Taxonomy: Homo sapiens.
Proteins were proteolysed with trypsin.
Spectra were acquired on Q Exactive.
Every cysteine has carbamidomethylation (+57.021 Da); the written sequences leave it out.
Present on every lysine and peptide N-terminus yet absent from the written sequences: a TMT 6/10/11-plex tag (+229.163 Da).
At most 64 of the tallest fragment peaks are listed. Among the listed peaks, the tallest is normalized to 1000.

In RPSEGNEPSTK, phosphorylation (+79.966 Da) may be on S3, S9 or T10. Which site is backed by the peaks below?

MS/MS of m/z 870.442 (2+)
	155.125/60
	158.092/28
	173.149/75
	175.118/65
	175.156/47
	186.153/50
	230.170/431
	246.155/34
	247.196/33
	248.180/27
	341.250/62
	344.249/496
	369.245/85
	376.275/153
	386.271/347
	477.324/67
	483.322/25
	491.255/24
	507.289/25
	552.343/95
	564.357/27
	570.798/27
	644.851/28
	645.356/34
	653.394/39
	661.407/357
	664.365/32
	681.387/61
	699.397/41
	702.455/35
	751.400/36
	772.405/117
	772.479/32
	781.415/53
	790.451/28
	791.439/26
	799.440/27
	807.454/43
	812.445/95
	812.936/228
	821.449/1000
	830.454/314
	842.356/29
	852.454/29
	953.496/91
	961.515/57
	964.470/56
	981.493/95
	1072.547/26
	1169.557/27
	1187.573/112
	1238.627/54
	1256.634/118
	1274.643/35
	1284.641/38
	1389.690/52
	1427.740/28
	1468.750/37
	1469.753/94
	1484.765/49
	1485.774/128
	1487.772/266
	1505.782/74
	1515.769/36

The site of modification is S3; the peptide is RPS[+79.9663]EGNEPSTK. The evidence from y4 at 661.407, y5 at 790.451 and y7 at 961.515 fits S3 and not S9. Supporting ion data: y2 at 477.324, y4 at 661.407 and y7 at 961.515. Fit: S3, not T10.

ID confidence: high, 99%
Matched peaks: 376.275 y1, 477.324 y2, 564.357 y3, 661.407 y4, 790.451 y5, 961.515 y7, 386.271 b1, 483.322 b2, 1072.547 y8-18, 1256.634 y10-98, 552.343 b3-98, 681.387 b4-98, 852.454 b6-98, 981.493 b7-98, 491.255 b7-98^2, 821.449 precursor-98^2, 230.170 cleaved tag